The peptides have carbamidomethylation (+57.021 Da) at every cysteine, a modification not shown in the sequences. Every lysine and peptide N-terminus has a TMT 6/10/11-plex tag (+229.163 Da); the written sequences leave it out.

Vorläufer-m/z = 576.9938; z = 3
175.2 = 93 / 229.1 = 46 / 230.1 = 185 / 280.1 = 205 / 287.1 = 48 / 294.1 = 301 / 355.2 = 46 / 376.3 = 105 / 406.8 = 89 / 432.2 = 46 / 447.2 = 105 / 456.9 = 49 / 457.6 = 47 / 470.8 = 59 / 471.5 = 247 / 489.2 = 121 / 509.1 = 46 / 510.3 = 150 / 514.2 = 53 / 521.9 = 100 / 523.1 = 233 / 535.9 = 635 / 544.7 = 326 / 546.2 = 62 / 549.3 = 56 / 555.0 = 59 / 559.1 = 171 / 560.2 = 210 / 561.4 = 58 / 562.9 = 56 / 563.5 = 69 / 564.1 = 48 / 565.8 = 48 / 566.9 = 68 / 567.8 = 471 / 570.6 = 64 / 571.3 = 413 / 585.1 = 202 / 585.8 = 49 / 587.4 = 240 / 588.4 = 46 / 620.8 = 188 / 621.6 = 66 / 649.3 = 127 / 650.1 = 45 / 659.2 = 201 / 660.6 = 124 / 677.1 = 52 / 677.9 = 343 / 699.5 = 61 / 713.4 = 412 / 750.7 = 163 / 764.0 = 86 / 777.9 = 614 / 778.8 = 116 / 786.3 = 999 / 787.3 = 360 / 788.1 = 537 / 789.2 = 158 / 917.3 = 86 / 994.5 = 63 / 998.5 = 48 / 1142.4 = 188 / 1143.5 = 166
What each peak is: y1 +R = 175.2, y4 +GAE = 432.2, y5 +G = 489.2, y6 +A = 560.2, y7 +V = 659.2, y8 +E = 788.1, y9 +E = 917.3, y10^2 +Q = 523.1, y11 +P = 1142.4, b1 +K = 587.4, b1^2 = 294.1, b3^2 +PQ = 406.8, b4^2 +E = 471.5, b5^2 +E = 535.9, b6^2 +V = 585.1, b7^2 +A = 620.8, b8^2 +G = 649.3, b9^2 +G = 677.9, b10^2 +A = 713.4, b11^2 +E = 777.9, y2-NH3 = 287.1, y10-H2O^2 = 514.2, y11-H2O^2 = 562.9, parent-H2O^3 = 571.3, y6 isotope = 561.4, b1 isotope = 588.4, y8 isotope = 789.2, y11 isotope = 1143.5
Putative peptide: KPQEEVAGGAER
How sure: 0.99
Other possibilities: none
Error: +1.4 ppm
Intensity explained: 56%
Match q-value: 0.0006
From protein: G-protein coupled receptor-associated sorting protein 2 (Gprasp2, Q8BUY8)
Protein positions: 17-28
Species: Mus musculus
Order not shown by the fragments: none

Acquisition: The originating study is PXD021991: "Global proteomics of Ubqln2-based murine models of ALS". Organisms in this study: Homo sapiens and Mus musculus. The enzyme used for digestion was trypsin. The peptide ions were fragmented by CID. Fragment m/z values are accurate only to about 0.5.